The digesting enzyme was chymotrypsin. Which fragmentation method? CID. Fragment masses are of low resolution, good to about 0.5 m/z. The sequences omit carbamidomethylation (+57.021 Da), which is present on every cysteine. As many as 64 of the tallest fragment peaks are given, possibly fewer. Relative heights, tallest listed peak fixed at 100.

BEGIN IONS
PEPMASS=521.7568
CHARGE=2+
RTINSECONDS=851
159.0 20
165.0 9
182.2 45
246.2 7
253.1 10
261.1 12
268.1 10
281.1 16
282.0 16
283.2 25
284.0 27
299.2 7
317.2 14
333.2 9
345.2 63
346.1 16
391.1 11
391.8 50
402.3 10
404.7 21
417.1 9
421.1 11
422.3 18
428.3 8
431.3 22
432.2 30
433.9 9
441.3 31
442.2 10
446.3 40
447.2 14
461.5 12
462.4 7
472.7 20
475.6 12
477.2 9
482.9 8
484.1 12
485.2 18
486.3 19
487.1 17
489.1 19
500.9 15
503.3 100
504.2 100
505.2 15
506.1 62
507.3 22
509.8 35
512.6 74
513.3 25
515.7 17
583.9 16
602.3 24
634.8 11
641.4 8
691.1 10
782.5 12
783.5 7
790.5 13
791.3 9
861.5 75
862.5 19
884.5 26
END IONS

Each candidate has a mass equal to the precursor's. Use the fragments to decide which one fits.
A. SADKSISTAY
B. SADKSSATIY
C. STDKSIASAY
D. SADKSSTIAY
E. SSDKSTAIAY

SADKSISTAY, listed as A. Tally of matched b and y ions: 13 for A, 9 for B, 6 for C, 11 for D and 6 for E.

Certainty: firm, 99%
Marked peaks: 159.0 [b2], 182.2 [y1], 246.2 [a3], 253.1 [y2], 345.2 [b7++], 402.3 [b4], 441.3 [y4], 442.2 [y4 isotope], 489.1 [b5], 512.6 [p-H2O++], 602.3 [b6], 641.4 [y6], 790.5 [b8], 791.3 [b8 isotope], 861.5 [b9], 862.5 [b9 isotope], 884.5 [y8]